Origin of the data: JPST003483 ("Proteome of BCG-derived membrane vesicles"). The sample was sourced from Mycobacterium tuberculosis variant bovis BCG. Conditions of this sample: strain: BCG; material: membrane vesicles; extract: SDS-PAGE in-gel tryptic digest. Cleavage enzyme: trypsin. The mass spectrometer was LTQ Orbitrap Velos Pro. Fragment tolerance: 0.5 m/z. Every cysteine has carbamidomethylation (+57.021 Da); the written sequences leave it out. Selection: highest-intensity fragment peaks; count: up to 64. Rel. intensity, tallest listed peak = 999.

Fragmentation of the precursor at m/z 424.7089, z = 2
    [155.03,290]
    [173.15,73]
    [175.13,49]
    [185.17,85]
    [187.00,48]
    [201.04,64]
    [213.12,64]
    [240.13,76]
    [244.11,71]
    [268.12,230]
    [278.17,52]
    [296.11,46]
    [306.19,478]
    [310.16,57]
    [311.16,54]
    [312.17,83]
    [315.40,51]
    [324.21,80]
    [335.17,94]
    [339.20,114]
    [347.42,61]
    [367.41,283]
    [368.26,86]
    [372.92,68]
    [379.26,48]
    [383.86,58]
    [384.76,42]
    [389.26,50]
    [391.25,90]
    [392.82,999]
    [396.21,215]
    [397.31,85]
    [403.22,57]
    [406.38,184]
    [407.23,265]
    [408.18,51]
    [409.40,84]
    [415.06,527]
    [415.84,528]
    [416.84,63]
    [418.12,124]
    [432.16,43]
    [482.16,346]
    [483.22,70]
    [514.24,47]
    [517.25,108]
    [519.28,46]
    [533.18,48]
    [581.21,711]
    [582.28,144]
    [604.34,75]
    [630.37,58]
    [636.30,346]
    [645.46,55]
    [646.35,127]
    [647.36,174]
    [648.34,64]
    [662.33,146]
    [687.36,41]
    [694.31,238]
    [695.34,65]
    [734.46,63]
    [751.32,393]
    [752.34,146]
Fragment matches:
mz,ion
175.13,y(1) +R
335.17,y(2) +C
482.16,y(3) +M(+15.99)
581.21,y(4) +V
694.31,y(5) +I
751.32,y(6) +G
155.03,b(2) +PG
268.12,b(3) +I
514.24,b(5) +VM(+15.99)
240.13,a(3)
415.84,parent-H2O++
483.22,y(3) M+1
582.28,y(4) M+1
695.34,y(5) M+1
752.34,y(6) M+1
Possible sequences:
#1 PGIVM(+15.99)CR | 99%
Mods: oxidation on M5; Theoretical neutral mass: 847.4044 Da; Mass error: -1.4 ppm; Intensity explained: 35%; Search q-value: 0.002; From protein: Bacterioferritin BfrA (bfr, P9WPQ9); Location: 103-109; Species: Mycobacterium tuberculosis